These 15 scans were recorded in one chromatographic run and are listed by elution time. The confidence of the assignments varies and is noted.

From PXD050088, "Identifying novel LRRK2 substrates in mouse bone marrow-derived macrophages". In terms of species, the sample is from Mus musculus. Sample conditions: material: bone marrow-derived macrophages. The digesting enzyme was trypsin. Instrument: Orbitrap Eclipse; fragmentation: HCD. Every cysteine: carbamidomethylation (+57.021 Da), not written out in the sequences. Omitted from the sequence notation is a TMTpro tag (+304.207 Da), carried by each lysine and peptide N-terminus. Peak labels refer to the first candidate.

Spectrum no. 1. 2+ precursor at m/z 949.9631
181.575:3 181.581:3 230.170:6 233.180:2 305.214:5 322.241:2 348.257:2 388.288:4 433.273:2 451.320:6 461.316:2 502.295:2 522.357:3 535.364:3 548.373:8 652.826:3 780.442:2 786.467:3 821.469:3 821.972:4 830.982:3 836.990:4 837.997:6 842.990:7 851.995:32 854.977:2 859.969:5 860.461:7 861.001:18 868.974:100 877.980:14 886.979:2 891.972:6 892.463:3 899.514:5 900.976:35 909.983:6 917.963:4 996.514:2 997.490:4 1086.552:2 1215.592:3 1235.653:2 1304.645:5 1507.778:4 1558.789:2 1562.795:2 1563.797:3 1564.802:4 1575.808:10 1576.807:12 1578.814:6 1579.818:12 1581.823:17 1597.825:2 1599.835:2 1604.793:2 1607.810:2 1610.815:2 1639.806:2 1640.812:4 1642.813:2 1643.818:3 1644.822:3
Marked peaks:
mz,ion
900.976,prec-H3PO4++
451.320,y1
305.214,tag ion
917.963,prec-CH4SO++
892.463,b5-H3PO4
522.357,y2
502.295,b2-H3PO4
433.273,b1
780.442,y4
1235.653,y8-CH4SO
996.514,y6
Sequence: QS[Phospho]M[Oxidation]RSEEEAK
Chance of being right: 0.90
Bond coverage: 5 of 9
Organism: Mus musculus

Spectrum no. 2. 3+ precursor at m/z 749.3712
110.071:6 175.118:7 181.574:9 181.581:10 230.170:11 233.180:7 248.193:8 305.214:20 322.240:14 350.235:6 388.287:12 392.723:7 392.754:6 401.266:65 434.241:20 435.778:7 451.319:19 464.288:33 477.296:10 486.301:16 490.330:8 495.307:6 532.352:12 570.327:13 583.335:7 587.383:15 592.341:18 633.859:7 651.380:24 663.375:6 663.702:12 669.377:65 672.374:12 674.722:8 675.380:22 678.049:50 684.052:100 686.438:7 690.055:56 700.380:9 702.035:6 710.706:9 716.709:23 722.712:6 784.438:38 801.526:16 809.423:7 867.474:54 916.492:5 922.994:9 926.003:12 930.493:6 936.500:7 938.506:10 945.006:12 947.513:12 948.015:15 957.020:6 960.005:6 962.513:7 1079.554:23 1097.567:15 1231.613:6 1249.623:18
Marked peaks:
mz,ion
401.266,y4++
867.474,b5-H3PO4
784.438,b4
1079.554,b7-H3PO4
716.709,prec-H3PO4+++
434.241,b5-H3PO4++
305.214,tag ion
451.319,y1
592.341,y8-H3PO4++
801.526,y4
486.301,y6-H3PO4++
532.352,b2
392.723,b4++
435.778,y5-H3PO4++
110.071,imm. H
392.754,y4-NH3++
Sequence: ARHDT[Phospho]PDTS[Phospho]PPRK
Chance of being right: 0.98
Bond coverage: 4 of 12
Organism: Mus musculus

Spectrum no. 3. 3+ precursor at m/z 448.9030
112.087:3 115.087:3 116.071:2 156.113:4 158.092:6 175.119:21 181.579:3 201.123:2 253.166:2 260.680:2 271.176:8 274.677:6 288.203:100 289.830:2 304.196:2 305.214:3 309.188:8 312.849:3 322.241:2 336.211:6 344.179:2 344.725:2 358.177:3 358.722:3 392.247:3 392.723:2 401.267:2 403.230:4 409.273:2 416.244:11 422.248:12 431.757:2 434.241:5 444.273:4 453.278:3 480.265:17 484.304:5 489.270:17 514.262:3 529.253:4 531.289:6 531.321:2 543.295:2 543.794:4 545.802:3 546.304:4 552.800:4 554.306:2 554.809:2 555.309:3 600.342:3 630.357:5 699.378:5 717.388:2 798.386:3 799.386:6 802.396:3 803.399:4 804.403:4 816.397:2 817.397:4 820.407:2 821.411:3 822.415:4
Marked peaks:
mz,ion
288.203,y2
175.119,y1
480.265,b6-H3PO4++
416.244,prec-H3PO4+++
309.188,b3-H3PO4++
271.176,y2-NH3
531.289,y4
274.677,b2++
158.092,y1-NH3
699.378,y6-H3PO4
630.357,y5
529.253,b6++
403.230,y3
392.247,b1
514.262,y4-NH3
358.722,b4-H3PO4++
305.214,tag ion
112.087,imm. R-NH3
358.177,b3++
531.321,b2-NH3
Sequence: SRS[Phospho]VQDLR
Chance of being right: 0.99
Bond coverage: 7 of 7
Organism: Mus musculus

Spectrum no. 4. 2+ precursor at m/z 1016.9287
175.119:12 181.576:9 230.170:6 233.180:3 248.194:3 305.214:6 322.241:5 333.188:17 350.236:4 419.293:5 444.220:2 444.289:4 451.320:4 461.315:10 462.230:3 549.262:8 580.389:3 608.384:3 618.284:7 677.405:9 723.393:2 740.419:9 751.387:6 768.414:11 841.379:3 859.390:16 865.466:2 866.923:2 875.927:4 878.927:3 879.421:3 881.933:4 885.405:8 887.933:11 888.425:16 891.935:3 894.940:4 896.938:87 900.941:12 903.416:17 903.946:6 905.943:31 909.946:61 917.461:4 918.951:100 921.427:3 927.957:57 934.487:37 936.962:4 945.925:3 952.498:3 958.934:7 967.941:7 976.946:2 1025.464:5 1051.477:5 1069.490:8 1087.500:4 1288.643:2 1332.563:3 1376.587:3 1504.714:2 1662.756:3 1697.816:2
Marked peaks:
mz,ion
934.487,b5-H3PO4
333.188,y3
903.416,y9-H3PO4
175.119,y1
768.414,b3
461.315,b1
740.419,a3
549.262,y5
967.941,prec-H3PO4++
618.284,y6-H3PO4
305.214,tag ion
751.387,b3-NH3
580.389,a2
608.384,b2
462.230,y4
865.466,b4
444.220,y4-H2O
Sequence: RFCPS[Phospho]PSTS[Phospho]SEGTR
Chance of being right: 0.70
Other candidates: RFCPS[Phospho]PS[Phospho]TSSEGTR - 0.10; RFCPS[Phospho]PST[Phospho]SSEGTR - 0.05; RFCPS[Phospho]PSTSS[Phospho]EGTR - 0.05
Organism: Mus musculus

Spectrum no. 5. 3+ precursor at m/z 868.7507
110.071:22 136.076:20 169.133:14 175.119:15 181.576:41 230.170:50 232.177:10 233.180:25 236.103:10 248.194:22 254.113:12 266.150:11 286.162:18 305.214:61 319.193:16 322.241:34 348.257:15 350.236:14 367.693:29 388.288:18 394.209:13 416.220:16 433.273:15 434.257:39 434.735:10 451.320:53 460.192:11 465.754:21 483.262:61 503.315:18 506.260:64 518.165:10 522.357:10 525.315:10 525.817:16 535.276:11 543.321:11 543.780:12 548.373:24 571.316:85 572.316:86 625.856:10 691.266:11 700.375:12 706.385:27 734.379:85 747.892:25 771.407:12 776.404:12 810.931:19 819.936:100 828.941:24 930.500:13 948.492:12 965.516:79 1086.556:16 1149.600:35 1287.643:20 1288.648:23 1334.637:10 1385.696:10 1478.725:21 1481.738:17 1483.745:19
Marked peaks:
mz,ion
572.316,y6
571.316,b2
734.379,b3
965.516,y10
483.262,y10++
305.214,tag ion
434.257,b1
1149.600,y12
367.693,b3++
706.385,a3
110.071,imm. H
465.754,b5++
136.076,imm. Y
286.162,b2++
416.220,b4++
1086.556,b7-H3PO4
175.119,y1
930.500,b5
394.209,internal PPAQ
948.492,y10-NH3
543.780,b7-H3PO4++
700.375,y7
771.407,y8
543.321,a2
266.150,internal PPA
434.735,y9++
Sequence: EHYPVSS[Phospho]PSSPSPPAQPGGVSR
Chance of being right: 0.55
Other candidates: EHYPVSSPSS[Phospho]PSPPAQPGGVSR - 0.25; EHYPVS[Phospho]SPSSPSPPAQPGGVSR - 0.15
Organism: Mus musculus

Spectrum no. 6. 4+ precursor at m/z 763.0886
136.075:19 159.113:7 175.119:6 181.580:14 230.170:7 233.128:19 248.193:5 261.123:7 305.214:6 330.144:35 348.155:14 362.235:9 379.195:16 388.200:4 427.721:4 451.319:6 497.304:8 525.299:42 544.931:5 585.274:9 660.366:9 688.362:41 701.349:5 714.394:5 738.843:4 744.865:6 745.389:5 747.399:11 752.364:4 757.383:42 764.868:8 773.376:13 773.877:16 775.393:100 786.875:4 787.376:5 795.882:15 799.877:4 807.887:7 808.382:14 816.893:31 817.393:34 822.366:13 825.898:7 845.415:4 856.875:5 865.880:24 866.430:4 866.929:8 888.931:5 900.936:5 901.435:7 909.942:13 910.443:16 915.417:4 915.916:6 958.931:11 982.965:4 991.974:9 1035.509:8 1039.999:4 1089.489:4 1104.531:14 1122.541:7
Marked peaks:
mz,ion
775.393,b4
757.383,b4-H2O
525.299,b2
688.362,b3
330.144,internal YSP-H2O
865.880,y18-H3PO4++
233.128,internal PY-CO
136.075,imm. Y
1104.531,b7-H2O
348.155,internal YSP
822.366,y17-H3PO4++
958.931,y20-H3PO4++
747.399,a4
362.235,b1
660.366,a3
497.304,a2
1035.509,b6
261.123,internal PY
1122.541,b7
915.916,y19-H3PO4++ 13C
175.119,y1
305.214,tag ion
915.417,y19-H3PO4++
Sequence: GYYSPYSVSGSGSTAGSRTGS[Phospho]RTGS[Phospho]R
Chance of being right: 0.10
Other candidates: GYYSPYSVSGSGSTAGS[Phospho]RTGS[Phospho]RTGSR - 0.05; GYYSPYSVSGS[Phospho]GS[Phospho]TAGSRTGSRTGSR - 0.05; GYYSPYSVSGSGSTAGS[Phospho]RTGSRTGS[Phospho]R - 0.05

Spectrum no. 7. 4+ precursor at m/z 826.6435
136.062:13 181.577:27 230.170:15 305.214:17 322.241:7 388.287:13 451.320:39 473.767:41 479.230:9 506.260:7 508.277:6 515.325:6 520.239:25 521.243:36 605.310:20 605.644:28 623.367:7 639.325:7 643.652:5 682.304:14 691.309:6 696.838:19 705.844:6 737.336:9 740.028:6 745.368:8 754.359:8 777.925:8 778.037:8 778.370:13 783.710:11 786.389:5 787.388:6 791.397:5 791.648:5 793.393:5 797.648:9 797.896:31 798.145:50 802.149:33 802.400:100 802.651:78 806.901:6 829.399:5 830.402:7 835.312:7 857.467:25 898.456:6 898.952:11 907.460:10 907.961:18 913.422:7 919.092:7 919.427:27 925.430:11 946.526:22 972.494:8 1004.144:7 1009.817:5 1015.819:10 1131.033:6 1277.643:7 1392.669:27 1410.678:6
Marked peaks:
mz,ion
802.400,prec-H3PO4++++ 13C
802.651,prec-H3PO4++++ 13C2
473.767,b6++
451.320,y1
802.149,prec-H3PO4++++
605.644,y13+++ 13C
1392.669,b10-H3PO4
857.467,y5
946.526,b6
605.310,y13+++
696.838,b10-H3PO4++
907.961,y13++ 13C
305.214,tag ion
778.370,b11-H3PO4++
898.952,y13-NH3++
907.460,y13++
972.494,y6
639.325,b9-H3PO4++
623.367,y3
1277.643,b9-H3PO4
898.456,y13-H2O++
515.325,b2-NH3
508.277,b7-H3PO4++
643.652,y14+++
Sequence: ARPTTDS[Phospho]FDDYPPRRGDDSFGDK
Chance of being right: 0.90
Bond coverage: 7 of 22
Organism: Mus musculus

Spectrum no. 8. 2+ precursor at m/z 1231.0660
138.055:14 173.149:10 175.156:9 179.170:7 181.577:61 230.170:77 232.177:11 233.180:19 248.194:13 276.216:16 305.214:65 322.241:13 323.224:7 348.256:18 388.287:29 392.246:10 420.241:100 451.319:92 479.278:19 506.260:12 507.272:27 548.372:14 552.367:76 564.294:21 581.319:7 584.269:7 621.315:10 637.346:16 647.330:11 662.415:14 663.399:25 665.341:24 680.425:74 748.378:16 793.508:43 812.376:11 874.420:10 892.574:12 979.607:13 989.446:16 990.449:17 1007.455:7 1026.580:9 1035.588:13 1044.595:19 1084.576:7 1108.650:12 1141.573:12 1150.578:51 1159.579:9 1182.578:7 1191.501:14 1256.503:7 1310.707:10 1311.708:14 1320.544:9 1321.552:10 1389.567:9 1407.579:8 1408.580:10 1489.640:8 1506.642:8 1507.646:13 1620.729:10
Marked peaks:
mz,ion
420.241,b1
451.319,y1
552.367,y2
680.425,y3
305.214,tag ion
793.508,y4
507.272,b2
663.399,y3-NH3
665.341,b4
564.294,b3
479.278,a2
748.378,b5-CH4SO
637.346,a4
1311.708,y9 13C
662.415,y3-H2O
979.607,y6
892.574,y5
1108.650,y7
647.330,b4-H2O
812.376,b5
392.246,a1
1310.707,y9
Sequence: DSGTM[Oxidation]GS[Phospho]DSDESVIQTK
Chance of being right: 0.95
Bond coverage: 13 of 16
Organism: Mus musculus

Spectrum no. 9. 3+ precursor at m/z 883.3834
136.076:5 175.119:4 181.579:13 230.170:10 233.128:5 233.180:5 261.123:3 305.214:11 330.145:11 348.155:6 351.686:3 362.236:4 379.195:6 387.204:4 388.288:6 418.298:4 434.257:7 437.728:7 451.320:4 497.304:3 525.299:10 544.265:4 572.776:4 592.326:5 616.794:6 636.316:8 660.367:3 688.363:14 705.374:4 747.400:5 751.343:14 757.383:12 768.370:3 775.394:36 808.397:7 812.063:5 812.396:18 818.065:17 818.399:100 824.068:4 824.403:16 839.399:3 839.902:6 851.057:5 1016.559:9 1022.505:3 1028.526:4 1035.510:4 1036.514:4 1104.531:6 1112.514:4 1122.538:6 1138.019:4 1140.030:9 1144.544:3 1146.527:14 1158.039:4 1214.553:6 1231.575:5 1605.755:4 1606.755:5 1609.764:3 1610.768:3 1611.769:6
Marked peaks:
mz,ion
775.394,b4
688.363,b3
757.383,b4-H2O
305.214,tag ion
330.145,internal YSP-H2O
525.299,b2
437.728,y9-H3PO4++
1104.531,b7-H2O
1122.538,b7
348.155,internal YSP
136.076,imm. Y
747.400,a4
175.119,y1
1036.514,b6 13C
1035.510,b6
387.204,y8-H3PO4++
362.236,b1
351.686,y7-H3PO4++
660.367,a3
497.304,a2
Sequence: GYYSPYSVSGSGS[Phospho]TAGS[Phospho]RTGSR
Chance of being right: 0.15
Other candidates: GYYSPYSVS[Phospho]GSGSTAGS[Phospho]RTGSR - 0.10; GYYSPYSVSGSGS[Phospho]TAGSRTGS[Phospho]R - 0.10; GYYSPYSVSGS[Phospho]GSTAGS[Phospho]RTGSR - 0.10

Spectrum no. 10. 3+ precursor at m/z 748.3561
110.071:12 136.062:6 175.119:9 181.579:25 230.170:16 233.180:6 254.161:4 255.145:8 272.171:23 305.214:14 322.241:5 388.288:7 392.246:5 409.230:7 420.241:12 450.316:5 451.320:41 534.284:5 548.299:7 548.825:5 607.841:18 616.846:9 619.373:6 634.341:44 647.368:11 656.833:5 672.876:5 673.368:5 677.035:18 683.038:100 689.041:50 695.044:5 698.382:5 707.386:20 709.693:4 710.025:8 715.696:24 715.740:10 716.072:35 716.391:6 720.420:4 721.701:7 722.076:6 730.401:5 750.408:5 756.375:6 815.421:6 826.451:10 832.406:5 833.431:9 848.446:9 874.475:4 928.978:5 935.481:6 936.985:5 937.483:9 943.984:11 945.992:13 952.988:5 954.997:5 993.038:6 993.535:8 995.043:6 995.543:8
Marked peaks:
mz,ion
634.341,y5
715.696,prec-H3PO4+++
272.171,y2
607.841,y10-H3PO4++
305.214,tag ion
110.071,imm. H
175.119,y1
833.431,b6-H3PO4
255.145,y2-NH3
548.299,b3-H3PO4
409.230,y3
756.375,b11-H3PO4++
672.876,b10-H3PO4++
656.833,y10++
750.408,y13-H3PO4++
832.406,y7-H3PO4
392.246,b1
254.161,y2-H2O
Sequence: SSS[Phospho]LGDLLRES[Phospho]PQHPR
Chance of being right: 0.60
Other candidates: SS[Phospho]SLGDLLRES[Phospho]PQHPR - 0.35
Organism: Mus musculus

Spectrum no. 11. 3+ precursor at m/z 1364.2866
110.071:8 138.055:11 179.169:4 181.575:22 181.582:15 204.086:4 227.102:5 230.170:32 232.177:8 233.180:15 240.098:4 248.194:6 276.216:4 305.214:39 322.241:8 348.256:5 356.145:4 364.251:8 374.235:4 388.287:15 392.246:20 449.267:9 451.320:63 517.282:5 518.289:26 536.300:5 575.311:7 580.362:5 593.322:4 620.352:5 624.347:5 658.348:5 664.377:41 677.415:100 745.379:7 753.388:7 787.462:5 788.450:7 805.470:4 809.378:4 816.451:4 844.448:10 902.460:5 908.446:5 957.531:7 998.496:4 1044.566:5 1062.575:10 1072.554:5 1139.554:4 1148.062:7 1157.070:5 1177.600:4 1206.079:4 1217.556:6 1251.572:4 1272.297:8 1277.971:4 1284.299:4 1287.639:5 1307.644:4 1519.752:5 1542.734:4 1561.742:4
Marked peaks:
mz,ion
677.415,y3
451.320,y1
305.214,tag ion
518.289,b3-H2O
392.246,b1
1062.575,y6
449.267,b2
364.251,a1
575.311,b4-H2O
788.450,y4-NH3
1217.556,b20++
908.446,b7-H3PO4
580.362,y2
536.300,b3
227.102,internal PE
1044.566,y6-H2O
787.462,y4-H2O
805.470,y4
593.322,b4
809.378,b6-H3PO4
1177.600,y7
356.145,internal PEE
Sequence: SGSGM[Oxidation]S[Phospho]VISSSSVDQRLPEEPSS[Phospho]EDEQQPEK
Chance of being right: 0.30
Other candidates: SGSGM[Oxidation]S[Phospho]VISSSSVDQRLPEEPS[Phospho]SEDEQQPEK - 0.20

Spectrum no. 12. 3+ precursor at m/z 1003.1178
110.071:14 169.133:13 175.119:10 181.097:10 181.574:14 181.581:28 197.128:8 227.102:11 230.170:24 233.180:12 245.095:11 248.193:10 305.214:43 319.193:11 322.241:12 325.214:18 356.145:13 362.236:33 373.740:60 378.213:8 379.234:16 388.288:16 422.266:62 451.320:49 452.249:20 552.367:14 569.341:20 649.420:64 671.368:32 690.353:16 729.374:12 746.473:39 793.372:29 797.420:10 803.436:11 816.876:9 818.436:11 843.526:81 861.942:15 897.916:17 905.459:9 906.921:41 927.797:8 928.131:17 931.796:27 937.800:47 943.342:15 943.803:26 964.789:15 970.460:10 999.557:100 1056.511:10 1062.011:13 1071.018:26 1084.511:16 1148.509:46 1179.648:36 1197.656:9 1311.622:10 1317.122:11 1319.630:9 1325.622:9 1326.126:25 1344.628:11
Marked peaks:
mz,ion
999.557,y11
305.214,tag ion
1179.648,y13-H3PO4
362.236,b1
671.368,b4
690.353,y8
861.942,y17-H3PO4++
818.436,b5
803.436,y9
175.119,y1
797.420,y16-H3PO4++
970.460,prec-H3PO4+++
816.876,b12-H3PO4++
Sequence: GPPDFSS[Phospho]DEEREPT[Phospho]PVLGSGASVGR
Chance of being right: 0.65
Other candidates: GPPDFS[Phospho]SDEEREPT[Phospho]PVLGSGASVGR - 0.25
Organism: Mus musculus

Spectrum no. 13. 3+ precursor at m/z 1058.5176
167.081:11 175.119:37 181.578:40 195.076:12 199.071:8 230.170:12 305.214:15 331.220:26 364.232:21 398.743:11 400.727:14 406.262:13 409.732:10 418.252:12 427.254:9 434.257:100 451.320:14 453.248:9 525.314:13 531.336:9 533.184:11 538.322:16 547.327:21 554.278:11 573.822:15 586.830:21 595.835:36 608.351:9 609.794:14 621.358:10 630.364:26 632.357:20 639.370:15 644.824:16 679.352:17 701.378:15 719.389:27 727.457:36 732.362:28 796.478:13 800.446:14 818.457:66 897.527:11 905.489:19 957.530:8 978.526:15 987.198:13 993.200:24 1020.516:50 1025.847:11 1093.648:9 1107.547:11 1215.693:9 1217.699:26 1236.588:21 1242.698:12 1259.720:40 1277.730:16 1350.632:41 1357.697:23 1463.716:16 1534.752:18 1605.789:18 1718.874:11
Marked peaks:
mz,ion
434.257,b1
818.457,b5
1020.516,b7
1350.632,b10
175.119,y1
727.457,y6
719.389,b4
331.220,y2
1357.697,y12-H3PO4
547.327,y10-H3PO4++
1236.588,b9
364.232,y6++
632.357,b3
905.489,b6
1534.752,b12
1605.789,b13
679.352,y12-H3PO4++
1463.716,b11
701.378,b4-H2O
305.214,tag ion
800.446,b5-H2O
406.262,a1
796.478,y7-H3PO4
418.252,y3
398.743,y7-H3PO4++
1107.547,b8
1718.874,b14
897.527,y8-H3PO4
1093.648,y10-H3PO4
531.336,y4
Sequence: EPTSVSDSENIAAIPS[Phospho]PVTS[Phospho]PVLSRR
Chance of being right: 0.99
Bond coverage: 18 of 25
Organism: Mus musculus

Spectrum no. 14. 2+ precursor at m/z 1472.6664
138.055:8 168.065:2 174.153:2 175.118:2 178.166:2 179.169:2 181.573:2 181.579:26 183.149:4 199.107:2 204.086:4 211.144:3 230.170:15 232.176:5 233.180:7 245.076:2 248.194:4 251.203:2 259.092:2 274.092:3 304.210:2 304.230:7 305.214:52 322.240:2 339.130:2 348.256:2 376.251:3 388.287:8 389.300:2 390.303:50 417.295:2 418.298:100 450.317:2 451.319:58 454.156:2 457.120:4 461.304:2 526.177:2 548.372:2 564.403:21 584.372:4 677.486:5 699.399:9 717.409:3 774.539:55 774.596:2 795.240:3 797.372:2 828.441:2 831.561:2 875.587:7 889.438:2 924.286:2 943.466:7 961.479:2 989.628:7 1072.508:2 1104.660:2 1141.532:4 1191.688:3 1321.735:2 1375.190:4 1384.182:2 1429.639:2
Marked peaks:
mz,ion
418.298,b1
451.319,y1
774.539,y4
305.214,tag ion
390.303,a1
564.403,y2
699.399,b4-H3PO4
875.587,y5
989.628,y6
943.466,b6-H3PO4
677.486,y3
584.372,b3-H3PO4
183.149,internal PL-CO
1191.688,y8
211.144,internal PL
259.092,internal EE
1072.508,b7-H3PO4
1104.660,y7
828.441,b5-H3PO4
199.107,internal TP
245.076,internal DE
797.372,b4
Sequence: LPS[Phospho]DEDESGT[Phospho]EESDNTPLLK
Chance of being right: 0.45
Other candidates: LPS[Phospho]DEDES[Phospho]GTEESDNTPLLK - 0.35; LPS[Phospho]DEDESGTEES[Phospho]DNTPLLK - 0.10

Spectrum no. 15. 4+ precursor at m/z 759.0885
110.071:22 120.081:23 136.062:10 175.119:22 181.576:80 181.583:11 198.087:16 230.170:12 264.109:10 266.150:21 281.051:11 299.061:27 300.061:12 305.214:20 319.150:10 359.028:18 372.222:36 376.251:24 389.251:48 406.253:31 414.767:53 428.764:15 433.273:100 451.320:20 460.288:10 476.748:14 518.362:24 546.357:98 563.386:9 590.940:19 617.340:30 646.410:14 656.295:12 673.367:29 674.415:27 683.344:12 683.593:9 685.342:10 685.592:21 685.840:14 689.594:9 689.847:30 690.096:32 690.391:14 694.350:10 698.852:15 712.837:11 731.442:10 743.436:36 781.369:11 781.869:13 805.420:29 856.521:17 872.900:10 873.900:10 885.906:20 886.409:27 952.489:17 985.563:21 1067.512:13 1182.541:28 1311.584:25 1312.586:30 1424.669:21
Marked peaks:
mz,ion
433.273,b2
546.357,b3
389.251,y3
743.436,b5-H3PO4
372.222,y3-NH3
1312.586,y11-CH4SO 13C
805.420,y7-CH4SO
1182.541,y10-CH4SO
674.415,b4
1311.584,y11-CH4SO
518.362,a3
376.251,b1
120.081,imm. F
110.071,imm. H
175.119,y1
985.563,b7-H3PO4
1424.669,y12-CH4SO
305.214,tag ion
856.521,b6-H3PO4
952.489,y8-CH4SO
690.391,y6-CH4SO
1067.512,y9-CH4SO
460.288,y4
Sequence: AGLQS[Phospho]LETS[Phospho]GHLEDDFDM[Oxidation]FALTR
Chance of being right: 0.70
Other candidates: AGLQS[Phospho]LET[Phospho]SGHLEDDFDM[Oxidation]FALTR - 0.20
Organism: Mus musculus